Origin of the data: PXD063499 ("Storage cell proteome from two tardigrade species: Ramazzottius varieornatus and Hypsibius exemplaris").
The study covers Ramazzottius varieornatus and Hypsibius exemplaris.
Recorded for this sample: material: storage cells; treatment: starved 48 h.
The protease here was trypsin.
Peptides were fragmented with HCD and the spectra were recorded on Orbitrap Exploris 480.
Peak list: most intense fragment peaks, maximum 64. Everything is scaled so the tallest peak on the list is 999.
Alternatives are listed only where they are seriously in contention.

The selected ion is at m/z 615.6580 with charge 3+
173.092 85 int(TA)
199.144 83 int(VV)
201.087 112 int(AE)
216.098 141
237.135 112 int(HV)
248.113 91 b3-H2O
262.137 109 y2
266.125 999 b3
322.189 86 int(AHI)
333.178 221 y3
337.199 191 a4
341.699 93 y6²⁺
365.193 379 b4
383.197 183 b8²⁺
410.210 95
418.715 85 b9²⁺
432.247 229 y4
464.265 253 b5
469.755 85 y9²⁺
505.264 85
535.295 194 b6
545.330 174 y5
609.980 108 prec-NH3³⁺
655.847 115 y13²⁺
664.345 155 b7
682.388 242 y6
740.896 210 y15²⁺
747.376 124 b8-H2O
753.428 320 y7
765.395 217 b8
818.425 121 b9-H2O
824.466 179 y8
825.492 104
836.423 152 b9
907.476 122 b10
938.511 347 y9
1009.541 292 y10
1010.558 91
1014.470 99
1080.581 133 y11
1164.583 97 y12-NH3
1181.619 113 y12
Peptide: AGHVVAETAANAAHIVADK
Assignment confidence: 99%
Mass error: -1.0 ppm
Intensity explained: 92%
Cleavages seen: 15 of 18
From protein: LEA5 (RvY_18026-1, A0A1D1W653)
Termini: one end was not made by the enzyme